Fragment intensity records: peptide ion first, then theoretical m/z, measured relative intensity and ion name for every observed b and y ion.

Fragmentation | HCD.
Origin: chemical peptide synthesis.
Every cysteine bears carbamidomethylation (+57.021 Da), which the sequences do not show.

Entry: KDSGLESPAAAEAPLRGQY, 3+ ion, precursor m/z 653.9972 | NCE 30
* 182.081 = 15 y1
* 367.203 = 30 y6^2
* 402.722 = 9 y7^2
* 407.701 = 3 b8^2
* 443.219 = 10 b9^2
* 478.738 = 15 b10^2
* 501.267 = 3 b5
* 514.256 = 17 b11^2
* 523.262 = 4 y4
* 578.778 = 6 b12^2
* 630.309 = 5 b6
* 636.346 = 4 y5
* 717.341 = 16 b7
* 733.399 = 100 y6
* 797.415 = 4 b16^2
* 804.436 = 36 y7
* 885.431 = 22 b9
* 889.955 = 6 b18^2
* 916.445 = 3 y18^2
* 933.479 = 26 y8
* 956.468 = 31 b10
* 1004.516 = 11 y9
* 1027.505 = 19 b11
* 1075.553 = 5 y10
* 1156.548 = 7 b12
* 1227.585 = 4 b13

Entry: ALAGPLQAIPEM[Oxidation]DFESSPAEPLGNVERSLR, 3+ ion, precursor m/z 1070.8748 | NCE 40
* 175.119 = 88 y1
* 185.128 = 73 b2
* 256.166 = 17 b3
* 288.203 = 18 y2
* 313.187 = 51 b4
* 375.235 = 36 y3
* 410.240 = 100 b5
* 465.759 = 7 y8^2
* 523.324 = 19 b6
* 531.336 = 32 y4
* 570.828 = 66 y10^2
* 635.349 = 5 y11^2
* 651.382 = 12 b7
* 660.379 = 5 y5
* 719.394 = 39 y13^2
* 722.420 = 9 b8
* 759.447 = 3 y6
* 762.910 = 18 y14^2
* 806.426 = 36 y15^2
* 870.947 = 7 y16^2
* 873.490 = 6 y7
* 930.512 = 7 y8
* 944.482 = 75 y17^2
* 1001.995 = 6 y18^2
* 1140.648 = 33 y10
* 1188.560 = 8 y21^2
* 1323.661 = 5 b13
* 1437.781 = 10 y13
* 1524.813 = 4 y14
* 1611.845 = 5 y15

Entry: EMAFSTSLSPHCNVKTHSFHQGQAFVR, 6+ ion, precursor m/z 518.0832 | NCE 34
* 175.119 = 96 y1
* 261.090 = 26 b2
* 274.187 = 23 y2
* 332.127 = 32 b3
* 403.219 = 19 y7^2
* 421.256 = 35 y3
* 471.749 = 29 y8^2
* 472.237 = 31 y12^3
* 492.293 = 37 y4
* 588.799 = 23 y10^2
* 620.352 = 36 y5
* 639.316 = 44 y16^3
* 657.329 = 33 y11^2
* 677.373 = 93 y6
* 685.003 = 100 y17^3
* 707.852 = 42 y12^2
* 717.354 = 76 y18^3
* 746.364 = 55 y19^3
* 771.900 = 21 y13^2
* 805.432 = 51 y7
* 878.456 = 13 y15^2
* 942.490 = 14 y8
* 958.471 = 16 y16^2

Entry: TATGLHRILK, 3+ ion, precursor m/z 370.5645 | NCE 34
* 147.113 = 90 y1
* 173.092 = 72 b2
* 260.197 = 20 y2
* 333.724 = 64 y5^2
* 390.266 = 27 y6^2
* 418.777 = 66 y7^2
* 469.301 = 100 y8^2
* 504.819 = 22 y9^2
* 529.382 = 32 y4
* 666.441 = 98 y5
* 779.525 = 18 y6
* 836.547 = 43 y7

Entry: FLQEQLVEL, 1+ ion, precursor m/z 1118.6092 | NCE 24
* 261.160 = 1 b2
* 389.218 = 6 b3
* 518.261 = 10 b4
* 601.356 = 9 y5
* 646.320 = 27 b5
* 730.398 = 13 y6
* 759.404 = 67 b6
* 858.457 = 100 y7
* 858.472 = 100 b7
* 971.541 = 1 y8
* 987.515 = 52 b8

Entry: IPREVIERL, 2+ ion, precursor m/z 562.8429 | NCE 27
* 132.102 = 4 y1
* 288.203 = 5 y2
* 457.775 = 4 y7^2
* 497.296 = 8 b8^2
* 506.301 = 100 y8^2
* 708.440 = 2 b6
* 758.441 = 4 y6
* 837.483 = 7 b7

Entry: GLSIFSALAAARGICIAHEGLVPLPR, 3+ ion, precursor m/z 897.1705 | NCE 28
* 171.113 = 12 b2
* 175.119 = 8 y1
* 258.145 = 32 b3
* 272.172 = 4 y2
* 371.229 = 9 b4
* 482.309 = 27 y4
* 509.296 = 23 y9^2
* 518.297 = 6 b5
* 544.814 = 13 y10^2
* 581.377 = 9 y5
* 676.366 = 6 b7
* 681.372 = 12 y12^2
* 751.482 = 34 y7
* 844.475 = 5 y15^2
* 879.993 = 13 y16^2
* 880.525 = 43 y8
* 905.493 = 20 b18^2
* 915.512 = 28 y17^2
* 951.031 = 50 y18^2
* 970.015 = 34 b19^2
* 998.525 = 12 b20^2
* 1007.573 = 43 y19^2
* 1017.584 = 24 y9
* 1043.091 = 32 y20^2
* 1055.067 = 20 b21^2
* 1086.607 = 90 y21^2
* 1088.621 = 11 y10
* 1104.602 = 30 b22^2
* 1160.141 = 100 y22^2
* 1216.683 = 13 y23^2
* 1260.199 = 15 y24^2
* 1601.883 = 7 b16
* 1672.920 = 10 b17

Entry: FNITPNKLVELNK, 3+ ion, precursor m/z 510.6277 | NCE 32
* 147.113 = 12 y1
* 261.156 = 20 y2
* 262.119 = 66 b2
* 358.221 = 1 y6^2
* 374.240 = 14 y3
* 375.203 = 5 b3
* 422.269 = 3 y7^2
* 476.250 = 4 b4
* 479.290 = 9 y8^2
* 503.282 = 21 y4
* 527.816 = 100 y9^2
* 578.340 = 54 y10^2
* 602.351 = 26 y5
* 634.882 = 10 y11^2
* 687.346 = 1 b6
* 691.904 = 22 y12^2
* 715.435 = 22 y6
* 815.441 = 1 b7
* 843.530 = 12 y7
* 928.525 = 2 b8
* 957.573 = 9 y8
* 1054.625 = 28 y9
* 1155.673 = 6 y10